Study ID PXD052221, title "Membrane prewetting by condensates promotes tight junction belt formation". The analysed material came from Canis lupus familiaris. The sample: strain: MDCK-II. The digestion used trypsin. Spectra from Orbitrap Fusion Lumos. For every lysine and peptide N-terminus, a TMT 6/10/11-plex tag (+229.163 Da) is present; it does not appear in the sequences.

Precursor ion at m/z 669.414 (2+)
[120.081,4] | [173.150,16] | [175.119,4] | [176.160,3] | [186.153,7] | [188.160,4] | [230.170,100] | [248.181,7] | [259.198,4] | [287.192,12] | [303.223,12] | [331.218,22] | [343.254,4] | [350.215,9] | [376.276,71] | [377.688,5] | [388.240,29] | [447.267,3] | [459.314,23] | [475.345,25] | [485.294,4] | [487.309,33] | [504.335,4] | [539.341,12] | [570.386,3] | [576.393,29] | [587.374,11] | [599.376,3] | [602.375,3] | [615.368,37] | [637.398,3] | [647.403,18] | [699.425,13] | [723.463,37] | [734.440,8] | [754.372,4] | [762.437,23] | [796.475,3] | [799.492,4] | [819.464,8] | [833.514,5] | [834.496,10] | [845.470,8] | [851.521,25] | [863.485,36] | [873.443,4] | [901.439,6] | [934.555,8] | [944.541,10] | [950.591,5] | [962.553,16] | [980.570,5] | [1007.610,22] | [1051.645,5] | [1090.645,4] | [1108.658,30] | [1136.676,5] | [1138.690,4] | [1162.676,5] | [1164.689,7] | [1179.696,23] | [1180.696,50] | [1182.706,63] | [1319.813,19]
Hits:
1. TGVQFTVK, 99%
Modifications: only the fixed ones; Chemical formula: C56[13C]8H106N12[15N]2O16; Share of listed intensity explained: 61%; Cleavages seen: 7 of 7; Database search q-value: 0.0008; Protein match: Signal transducer and activator of transcription (STAT1, A0A8C0SP80); Protein positions: 337-344; Protein's organism: Canis lupus; Neutral mass: 1336.813 Da
Assignments:
230.17,whole tag
376.28,y1
723.46,y4
615.37,b4
863.49,b6
487.31,b3
576.39,y3
388.24,b2
851.52,y5
475.35,y2
762.44,b5
459.31,a3
1007.61,y7
331.22,b1
962.55,b7
303.22,a1
587.37,a4
944.54,b7-H2O
834.50,y5-NH3
845.47,b6-H2O
734.44,a5
934.56,a7
833.51,y5-H2O
950.59,y6
120.08,imm(F)